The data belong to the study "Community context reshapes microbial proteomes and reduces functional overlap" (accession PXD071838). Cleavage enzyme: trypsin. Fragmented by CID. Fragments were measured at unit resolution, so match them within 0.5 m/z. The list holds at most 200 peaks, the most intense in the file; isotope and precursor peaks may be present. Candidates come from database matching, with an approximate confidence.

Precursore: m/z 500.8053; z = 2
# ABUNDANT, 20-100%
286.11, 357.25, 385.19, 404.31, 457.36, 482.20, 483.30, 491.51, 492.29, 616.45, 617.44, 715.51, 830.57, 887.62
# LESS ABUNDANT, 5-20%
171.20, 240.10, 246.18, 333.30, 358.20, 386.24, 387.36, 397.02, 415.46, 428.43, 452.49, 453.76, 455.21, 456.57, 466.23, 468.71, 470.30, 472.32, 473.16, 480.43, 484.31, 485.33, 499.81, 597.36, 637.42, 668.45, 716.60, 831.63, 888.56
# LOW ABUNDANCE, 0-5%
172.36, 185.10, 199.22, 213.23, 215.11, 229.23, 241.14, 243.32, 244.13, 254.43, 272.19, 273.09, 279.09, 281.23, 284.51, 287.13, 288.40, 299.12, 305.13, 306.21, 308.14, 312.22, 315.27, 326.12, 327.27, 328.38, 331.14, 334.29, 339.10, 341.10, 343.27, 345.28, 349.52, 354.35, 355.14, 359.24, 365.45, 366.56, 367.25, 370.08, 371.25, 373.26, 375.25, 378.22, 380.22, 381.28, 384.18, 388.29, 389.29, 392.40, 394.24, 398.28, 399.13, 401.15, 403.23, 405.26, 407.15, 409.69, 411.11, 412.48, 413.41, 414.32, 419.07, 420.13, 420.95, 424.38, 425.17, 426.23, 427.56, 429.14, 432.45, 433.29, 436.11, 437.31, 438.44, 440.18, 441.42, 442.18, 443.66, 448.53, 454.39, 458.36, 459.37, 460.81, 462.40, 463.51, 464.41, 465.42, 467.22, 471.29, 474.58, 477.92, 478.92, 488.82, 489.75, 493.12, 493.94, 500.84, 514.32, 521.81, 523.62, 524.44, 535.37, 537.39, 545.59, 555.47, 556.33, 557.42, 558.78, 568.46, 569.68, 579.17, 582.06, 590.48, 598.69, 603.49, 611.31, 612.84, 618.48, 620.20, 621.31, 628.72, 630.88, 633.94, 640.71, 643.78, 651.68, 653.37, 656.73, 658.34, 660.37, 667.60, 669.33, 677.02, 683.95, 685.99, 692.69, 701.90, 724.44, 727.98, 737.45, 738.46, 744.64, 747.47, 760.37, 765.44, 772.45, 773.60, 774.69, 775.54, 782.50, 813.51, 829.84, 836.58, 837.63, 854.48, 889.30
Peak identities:
246.18	y2
333.30	y3
404.31	y4
616.45	y6
715.51	y7
830.57	y8
887.62	y9
171.20	b2
286.11	b3
385.19	b4
597.36	b6
668.45	b7
854.48	b9
367.25	b4-18
737.45	b8-18
357.25	a4
470.30	a5
491.51	prec-18(2+)
405.26	y4 iso1
617.44	y6 iso1
669.33	b7 iso1
716.60	y7 iso1
831.63	y8 iso1
888.56	y9 iso1
What it could be:
#1 IGDVIVASVK (confident)
Formula: C45H81N11O14; Monoisotopic mass: 999.5964 Da; Error: -0.4 ppm; Matched intensity: 46%; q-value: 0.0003; Protein: Large ribosomal subunit protein uL14 (rplN, A0A1M5ZT01); Position in protein: 35-44; Species: Butyrivibrio fibrisolvens; Precursor neutral mass: 999.596 Da; Stretches of unproven order: I5-V6